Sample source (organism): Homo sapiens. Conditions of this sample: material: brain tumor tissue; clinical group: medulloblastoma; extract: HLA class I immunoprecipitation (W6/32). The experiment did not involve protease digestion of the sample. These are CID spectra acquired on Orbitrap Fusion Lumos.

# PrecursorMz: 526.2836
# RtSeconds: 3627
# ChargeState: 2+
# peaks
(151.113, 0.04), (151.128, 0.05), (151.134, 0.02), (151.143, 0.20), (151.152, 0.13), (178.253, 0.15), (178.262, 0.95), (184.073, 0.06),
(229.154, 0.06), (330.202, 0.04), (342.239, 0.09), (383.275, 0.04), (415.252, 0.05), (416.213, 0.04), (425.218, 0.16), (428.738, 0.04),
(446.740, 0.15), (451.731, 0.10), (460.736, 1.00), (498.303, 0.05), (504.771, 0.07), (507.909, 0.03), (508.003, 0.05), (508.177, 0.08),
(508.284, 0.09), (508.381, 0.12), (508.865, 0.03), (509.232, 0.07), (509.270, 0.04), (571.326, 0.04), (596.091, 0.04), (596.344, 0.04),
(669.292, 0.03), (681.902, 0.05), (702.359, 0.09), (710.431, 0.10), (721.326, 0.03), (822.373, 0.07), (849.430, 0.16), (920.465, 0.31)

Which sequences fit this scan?
RILDGM[Oxidation]FAI 99%

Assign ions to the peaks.
383.275 is b(3) | 416.213 is b(7)-H2O(2+) | 425.218 is b(7)(2+) | 451.731 is b(8)-H2O(2+) | 460.736 is b(8)(2+) | 498.303 is b(4) | 669.292 is y(6) | 702.359 is b(6) | 849.430 is b(7) | 920.465 is b(8)

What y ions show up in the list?
y6.

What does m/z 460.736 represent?
Ion: b(8)(2+). m/z: 460.736. Corresponds to the first 8 residues (RILDGMFA), charge 2+.

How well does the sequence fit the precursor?
Theoretical m/z 526.2839; mass error -0.5 ppm.

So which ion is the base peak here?
m/z 460.736 is identified as b(8)(2+), representing the first 8 residues (RILDGMFA), charge 2+.